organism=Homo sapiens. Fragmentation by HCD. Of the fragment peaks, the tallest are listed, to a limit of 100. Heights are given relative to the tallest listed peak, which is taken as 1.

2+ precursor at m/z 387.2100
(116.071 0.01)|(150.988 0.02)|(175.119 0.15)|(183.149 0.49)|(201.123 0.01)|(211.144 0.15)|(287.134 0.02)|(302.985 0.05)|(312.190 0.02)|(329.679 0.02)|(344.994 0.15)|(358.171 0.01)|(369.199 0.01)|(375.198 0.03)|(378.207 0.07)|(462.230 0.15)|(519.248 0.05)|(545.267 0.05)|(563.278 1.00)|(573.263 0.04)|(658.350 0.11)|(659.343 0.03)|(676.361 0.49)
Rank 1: PLTSAER (about even, 50%); PITSAER (about even, 50%)
These differ only by I and L, which have the same mass.
Observed mass: 772.405 Da
Labelled peaks (best match): y5+ 563.278, y6+ 676.361, a2+ 183.149, y1+ 175.119, b2+ 211.144, y4+ 462.230, y6-H2O+ 658.350, prec-H2O++ 378.207, y5-H2O+ 545.267, y3+ 375.198, b3+ 312.190, y2-NH3+ 287.134, y6-H2O++ 329.679, y3-NH3+ 358.171